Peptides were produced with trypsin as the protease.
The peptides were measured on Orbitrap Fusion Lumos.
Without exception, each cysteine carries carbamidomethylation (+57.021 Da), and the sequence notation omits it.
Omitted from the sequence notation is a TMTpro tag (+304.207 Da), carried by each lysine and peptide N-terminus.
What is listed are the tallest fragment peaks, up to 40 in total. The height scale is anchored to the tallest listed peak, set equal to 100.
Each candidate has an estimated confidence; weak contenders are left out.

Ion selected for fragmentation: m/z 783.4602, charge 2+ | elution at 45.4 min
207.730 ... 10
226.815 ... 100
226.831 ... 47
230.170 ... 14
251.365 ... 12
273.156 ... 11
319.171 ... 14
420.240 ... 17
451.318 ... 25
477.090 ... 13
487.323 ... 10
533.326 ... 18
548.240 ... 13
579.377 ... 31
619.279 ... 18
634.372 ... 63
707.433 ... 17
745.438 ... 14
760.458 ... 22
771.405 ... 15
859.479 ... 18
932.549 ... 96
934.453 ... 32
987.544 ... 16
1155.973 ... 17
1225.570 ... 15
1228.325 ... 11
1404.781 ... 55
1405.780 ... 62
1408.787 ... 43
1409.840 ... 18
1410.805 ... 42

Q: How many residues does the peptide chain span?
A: A total of 8 residues.

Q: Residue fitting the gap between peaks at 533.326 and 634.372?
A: Taking the difference yields 101.046, in agreement with threonine (T), residue mass 101.048.

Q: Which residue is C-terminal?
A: K, that is, lysine.

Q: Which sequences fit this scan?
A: S[+27.9949]LTPQQQK
P(correct): 0.90
Other possibilities: none

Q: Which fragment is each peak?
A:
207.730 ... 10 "unassigned"
226.815 ... 100 "unassigned"
226.831 ... 47 "unassigned"
230.170 ... 14 "unassigned"
251.365 ... 12 "unassigned"
273.156 ... 11 "unassigned"
319.171 ... 14 "unassigned"
420.240 ... 17 "b1"
451.318 ... 25 "y1"
477.090 ... 13 "unassigned"
487.323 ... 10 "unassigned"
533.326 ... 18 "b2"
548.240 ... 13 "unassigned"
579.377 ... 31 "y2"
619.279 ... 18 "unassigned"
634.372 ... 63 "b3"
707.433 ... 17 "y3"
745.438 ... 14 "unassigned"
760.458 ... 22 "unassigned"
771.405 ... 15 "unassigned"
859.479 ... 18 "b5"
932.549 ... 96 "y5"
934.453 ... 32 "unassigned"
987.544 ... 16 "b6"
1155.973 ... 17 "unassigned"
1225.570 ... 15 "unassigned"
1228.325 ... 11 "unassigned"
1404.781 ... 55 "unassigned"
1405.780 ... 62 "unassigned"
1408.787 ... 43 "unassigned"
1409.840 ... 18 "unassigned"
1410.805 ... 42 "unassigned"

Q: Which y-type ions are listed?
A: y1, y2, y3 and y5.

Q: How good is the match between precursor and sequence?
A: Theory gives m/z 783.4608; the error is then -0.7 ppm.